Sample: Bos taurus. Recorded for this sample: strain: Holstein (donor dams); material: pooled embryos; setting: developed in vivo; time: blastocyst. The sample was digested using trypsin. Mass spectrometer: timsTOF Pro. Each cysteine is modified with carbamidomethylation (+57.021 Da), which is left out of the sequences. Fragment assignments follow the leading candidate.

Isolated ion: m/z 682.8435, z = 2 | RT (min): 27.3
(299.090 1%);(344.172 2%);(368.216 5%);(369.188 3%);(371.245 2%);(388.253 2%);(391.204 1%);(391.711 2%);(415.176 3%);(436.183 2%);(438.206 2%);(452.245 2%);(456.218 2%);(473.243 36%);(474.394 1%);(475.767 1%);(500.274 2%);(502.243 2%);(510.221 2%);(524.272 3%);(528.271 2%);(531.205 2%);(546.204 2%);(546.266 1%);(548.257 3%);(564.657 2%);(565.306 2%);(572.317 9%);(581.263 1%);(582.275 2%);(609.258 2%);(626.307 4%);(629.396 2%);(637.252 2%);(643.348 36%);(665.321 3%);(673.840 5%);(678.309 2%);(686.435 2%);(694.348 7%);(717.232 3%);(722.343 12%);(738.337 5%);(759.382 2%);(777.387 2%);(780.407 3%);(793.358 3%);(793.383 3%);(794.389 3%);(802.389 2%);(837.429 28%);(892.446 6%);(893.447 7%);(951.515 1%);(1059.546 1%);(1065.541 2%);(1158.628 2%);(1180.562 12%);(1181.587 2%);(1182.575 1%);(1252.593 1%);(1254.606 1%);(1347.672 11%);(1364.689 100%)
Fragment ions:
  473.243 y4
  572.317 y5
  643.348 y6
  780.407 y7
  837.429 y8
  475.767 y9²⁺
  1065.541 y10
  1180.562 y11
  626.307 y12²⁺
  415.176 b4
  528.271 b5
  722.343 b7
  793.383 b8
  892.446 b9
  456.218 y4-NH3
  524.272 y10-H2O²⁺
  582.275 y11-NH3²⁺
  694.348 a7
  673.840 prec-H2O²⁺
  1364.689 prec
  893.447 b9+i
Matches:
#1 LADDLGHAVPNSR, very strong, 99%
Elemental formula: C57H93N19O20 | Monoisotopic mass: 1363.6844 Da | Precursor mass error: -8.8 ppm | Explained intensity: 75% | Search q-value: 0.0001 | Neutral mass: 1363.672 Da | Stretches of unproven order: P10-R13